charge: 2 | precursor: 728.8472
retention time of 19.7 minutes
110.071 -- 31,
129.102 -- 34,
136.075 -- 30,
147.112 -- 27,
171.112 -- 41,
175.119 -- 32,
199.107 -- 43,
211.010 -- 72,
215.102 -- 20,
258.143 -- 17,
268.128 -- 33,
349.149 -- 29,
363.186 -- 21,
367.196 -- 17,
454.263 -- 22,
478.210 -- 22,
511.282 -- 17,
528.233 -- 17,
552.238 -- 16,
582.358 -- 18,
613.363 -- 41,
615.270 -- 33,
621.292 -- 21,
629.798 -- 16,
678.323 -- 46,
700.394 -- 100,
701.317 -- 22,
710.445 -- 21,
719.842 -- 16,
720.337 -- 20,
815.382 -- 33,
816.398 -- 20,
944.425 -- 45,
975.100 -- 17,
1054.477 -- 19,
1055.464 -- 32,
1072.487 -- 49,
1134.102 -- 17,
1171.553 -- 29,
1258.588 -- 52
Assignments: {"y11": 1258.588, "y9": 1072.487, "y12²⁺": 678.323, "y8": 944.425, "b2": 199.107, "a2": 171.112, "y1-H2O": 129.102, "y5": 615.270, "b3-H2O": 268.128, "y7": 815.382, "y9-NH3": 1055.464, "Imm-H": 110.071, "y10": 1171.553, "y1": 147.112, "y4": 478.210, "y3": 363.186, "prec-NH3²⁺": 720.337, "y9-H2O": 1054.477, "a3": 258.143, "b4-H2O": 367.196, "y9-NH3²⁺": 528.233, "prec-H2O²⁺": 719.842, "y11²⁺": 629.798}
Peptide: TPSVQESLHDSEK
Probability correct: 99%
Other possibilities: -
Share of listed intensity explained: 57%
Bond coverage: 10 of 12
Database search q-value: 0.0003
Order not shown by the fragments: S7-L8, S11-E12

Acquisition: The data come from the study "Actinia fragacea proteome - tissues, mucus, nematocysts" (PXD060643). Taxon: Actinia fragacea. Conditions of this sample: material: nematocysts; extract: SDT buffer protein extract, trypsin digest. The proteins had been digested by trypsin. Instrument | Q Exactive HF.